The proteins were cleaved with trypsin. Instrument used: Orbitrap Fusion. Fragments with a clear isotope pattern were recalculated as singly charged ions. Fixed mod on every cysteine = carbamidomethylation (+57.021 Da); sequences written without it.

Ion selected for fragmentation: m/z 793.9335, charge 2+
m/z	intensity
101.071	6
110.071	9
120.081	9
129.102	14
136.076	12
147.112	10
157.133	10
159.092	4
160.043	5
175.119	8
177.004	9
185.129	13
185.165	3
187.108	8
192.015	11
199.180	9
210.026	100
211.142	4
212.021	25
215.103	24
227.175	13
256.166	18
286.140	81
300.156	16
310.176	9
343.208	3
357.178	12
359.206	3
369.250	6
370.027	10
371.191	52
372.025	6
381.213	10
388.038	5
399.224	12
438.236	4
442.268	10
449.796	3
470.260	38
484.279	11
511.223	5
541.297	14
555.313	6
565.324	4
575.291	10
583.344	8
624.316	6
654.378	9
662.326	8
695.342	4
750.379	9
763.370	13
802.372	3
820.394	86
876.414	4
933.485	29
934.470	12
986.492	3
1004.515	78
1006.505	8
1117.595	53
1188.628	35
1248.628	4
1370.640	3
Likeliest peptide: VDALAIAIGTSHGAYK
P(correct): 0.99
Modified residues: none
Chemical formula: C71H115N19O22
Monoisotopic mass: 1585.8464 Da
Error: +3.8 ppm
Explained intensity: 67%
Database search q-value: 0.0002
Order taken from the database: V1-D2
Ion assignments:
101.071	6	unknown
110.071	9	immonium H
120.081	9	unknown
129.102	14	y1-H2O
136.076	12	immonium Y
147.112	10	y1
157.133	10	internal-AL-CO
159.092	4	unknown
160.043	5	unknown
175.119	8	unknown
177.004	9	unknown
185.129	13	internal-AL
185.165	3	unknown
187.108	8	a2
192.015	11	unknown
199.180	9	unknown
210.026	100	unknown
211.142	4	unknown
212.021	25	unknown
215.103	24	b2
227.175	13	unknown
256.166	18	internal-ALA
286.140	81	b3
300.156	16	internal-DAL
310.176	9	y2
343.208	3	unknown
357.178	12	unknown
359.206	3	unknown
369.250	6	internal-ALAI
370.027	10	unknown
371.191	52	internal-DALA
372.025	6	unknown
381.213	10	y3
388.038	5	unknown
399.224	12	b4
438.236	4	y4
442.268	10	a5
449.796	3	unknown
470.260	38	b5
484.279	11	unknown
511.223	5	unknown
541.297	14	unknown
555.313	6	unknown
565.324	4	b6-H2O
575.291	10	y5
583.344	8	b6
624.316	6	unknown
654.378	9	b7
662.326	8	y6
695.342	4	unknown
750.379	9	unknown
763.370	13	y7
802.372	3	y8-H2O
820.394	86	y8
876.414	4	unknown
933.485	29	y9
934.470	12	unknown
986.492	3	y10-H2O
1004.515	78	y10
1006.505	8	unknown
1117.595	53	y11
1188.628	35	y12
1248.628	4	unknown
1370.640	3	unknown